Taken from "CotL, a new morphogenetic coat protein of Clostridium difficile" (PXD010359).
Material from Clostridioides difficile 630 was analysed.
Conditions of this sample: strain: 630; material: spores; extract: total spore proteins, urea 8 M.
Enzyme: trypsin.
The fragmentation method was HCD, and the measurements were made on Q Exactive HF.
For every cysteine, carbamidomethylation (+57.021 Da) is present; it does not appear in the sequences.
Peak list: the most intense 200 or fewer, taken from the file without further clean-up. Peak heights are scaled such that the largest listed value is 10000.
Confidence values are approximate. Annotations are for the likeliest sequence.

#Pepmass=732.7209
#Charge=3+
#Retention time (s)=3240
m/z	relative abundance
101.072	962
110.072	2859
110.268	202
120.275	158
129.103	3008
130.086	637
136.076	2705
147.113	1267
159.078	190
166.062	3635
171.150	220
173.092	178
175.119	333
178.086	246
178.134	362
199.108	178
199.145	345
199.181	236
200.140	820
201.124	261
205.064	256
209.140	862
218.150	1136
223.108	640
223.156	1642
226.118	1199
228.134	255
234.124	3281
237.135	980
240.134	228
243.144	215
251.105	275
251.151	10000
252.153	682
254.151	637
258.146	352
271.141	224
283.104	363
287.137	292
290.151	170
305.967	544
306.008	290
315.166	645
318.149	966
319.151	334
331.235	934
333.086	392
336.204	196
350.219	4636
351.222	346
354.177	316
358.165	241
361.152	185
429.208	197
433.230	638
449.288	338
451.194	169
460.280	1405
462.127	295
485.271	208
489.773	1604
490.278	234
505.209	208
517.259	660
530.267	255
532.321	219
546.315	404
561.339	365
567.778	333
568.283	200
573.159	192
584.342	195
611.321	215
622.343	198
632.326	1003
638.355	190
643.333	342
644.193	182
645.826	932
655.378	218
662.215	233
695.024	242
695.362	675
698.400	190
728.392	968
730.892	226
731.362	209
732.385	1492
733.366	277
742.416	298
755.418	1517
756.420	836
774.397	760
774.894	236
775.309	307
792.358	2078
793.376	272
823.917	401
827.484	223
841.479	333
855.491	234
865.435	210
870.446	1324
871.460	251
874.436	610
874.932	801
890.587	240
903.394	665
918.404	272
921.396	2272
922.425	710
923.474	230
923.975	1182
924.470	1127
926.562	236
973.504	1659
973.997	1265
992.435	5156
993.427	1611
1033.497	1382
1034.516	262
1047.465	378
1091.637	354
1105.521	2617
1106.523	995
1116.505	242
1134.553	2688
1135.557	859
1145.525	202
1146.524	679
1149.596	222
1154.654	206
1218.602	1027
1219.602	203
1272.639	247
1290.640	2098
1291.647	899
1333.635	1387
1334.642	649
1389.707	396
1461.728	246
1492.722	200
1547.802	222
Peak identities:
147.113  y1+
218.150  y2+
331.235  y3+
460.280  y4+
632.326  y6+
792.358  y7+
921.396  y8+
992.435  y9+
1105.521  y10+
1218.602  y11+
1333.635  y12+
1461.728  y13+
874.436  y16++
973.504  y18++
695.024  y19+++
251.151  b2+
350.219  b3+
449.288  b4+
489.773  b9++
546.315  b10++
129.103  y1-H2O+
130.086  y1-NH3+
200.140  y2-H2O+
201.124  y2-NH3+
903.394  y8-H2O+
865.435  y16-H2O++
532.321  b5-H2O+
1547.802  b14-NH3+
774.397  b14-NH3++
223.156  a2+
171.150  int VV-CO
173.092  int TA
199.145  int VV
209.140  int HV-CO
237.135  int HV
243.144  int NK
287.137  int TAN
333.086  int CGD
336.204  int HVV
429.208  int ANKD
462.127  int ECGD
110.072  Imm-H
252.153  b2+ 13C
351.222  b3+ 13C
490.278  b9++ 13C
774.894  b14-NH3++ 13C
874.932  y16++ 13C
1106.523  y10+ 13C
1219.602  y11+ 13C
1334.642  y12+ 13C
Top hit: IHVVTANKDLLAECGDELAK
Conf.: 0.90
Modifications: only the fixed ones | Formula: C94H158N26O32S | Calculated monoisotopic mass: 2195.1256 Da | Error: +6.9 ppm | Cleavages seen: 16 of 19 | Protein match: Homoserine dehydrogenase (hom2, Q186D4) | Protein's organism: Clostridioides difficile | Order not fixed by the main ion series: T5-N7, G15-D16